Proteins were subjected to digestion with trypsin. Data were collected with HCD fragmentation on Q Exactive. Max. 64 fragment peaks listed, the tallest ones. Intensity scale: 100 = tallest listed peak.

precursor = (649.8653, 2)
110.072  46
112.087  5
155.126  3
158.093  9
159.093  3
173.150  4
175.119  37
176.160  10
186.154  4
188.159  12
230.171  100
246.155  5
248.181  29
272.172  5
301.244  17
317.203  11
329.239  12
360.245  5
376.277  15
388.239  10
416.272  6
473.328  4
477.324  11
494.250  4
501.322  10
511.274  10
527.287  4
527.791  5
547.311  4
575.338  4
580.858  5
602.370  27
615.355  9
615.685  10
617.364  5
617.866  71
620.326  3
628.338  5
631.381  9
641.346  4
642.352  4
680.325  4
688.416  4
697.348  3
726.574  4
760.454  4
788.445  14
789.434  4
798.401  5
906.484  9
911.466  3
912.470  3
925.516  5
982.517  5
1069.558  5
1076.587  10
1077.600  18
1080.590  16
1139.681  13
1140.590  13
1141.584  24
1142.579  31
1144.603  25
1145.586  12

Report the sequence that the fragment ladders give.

Precursor record: m/z 649.8653 | charge 2+ | neutral mass 1297.716 Da.

y-ion series, C-terminus onward, starting at 19.018 (water plus a proton):
y1 175.119: +156.101 = R
y2 246.155: +71.036 = A
y4 511.274: +265.119 = a gap that could be H + Q
y5 697.348: +186.074 = W
y6 798.401: +101.053 = T
y8 982.517: +184.116 = a gap that could be A + L/I
Gap from the last y ion to MH+: 316.21 = S with the terminal +229.16

Here is the b series, read from the N-terminus and starting from a proton (1.007):
b1 317.203: +316.196 = S with the terminal +229.16
b2 388.239: +71.036 = A
b3 501.322: +113.083 = L/I
b4 602.370: +101.048 = T
b5 788.445: +186.075 = W
b6 925.516: +137.071 = H
What remains between the final b ion and the whole peptide (MH+, less water)? 355.20 = a stretch of undetermined residues

The complement of y 246.155 lies 128.06 from b 925.516: Q

So the match is [TMT6plex]-SALTWHQAR, and its mass works out to 1297.709 Da. The masses do not tell L from I, so that choice is not read from the ladders.

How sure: confident
Marked peaks: whole tag at 230.17 | imm. H at 110.07 | y_1 at 175.12 | b_4 at 602.37 | b_5 at 788.45 | b_1 at 317.20 | b_3 at 501.32 | y_4 at 511.27 | b_2 at 388.24 | y_1-NH3 at 158.09 | a_2 at 360.25 | y_8 at 982.52 | imm. R-NH3 at 112.09 | b_6 at 925.52 | y_2 at 246.16 | y_6 at 798.40 | b_7²⁺ iso1 at 527.79 | a_3 at 473.33 | y_4-NH3 at 494.25 | b_7²⁺ at 527.29 | y_5-NH3 at 680.33 | precursor-NH3²⁺ at 641.35 | a_5 at 760.45 | imm. W at 159.09 | y_5 at 697.35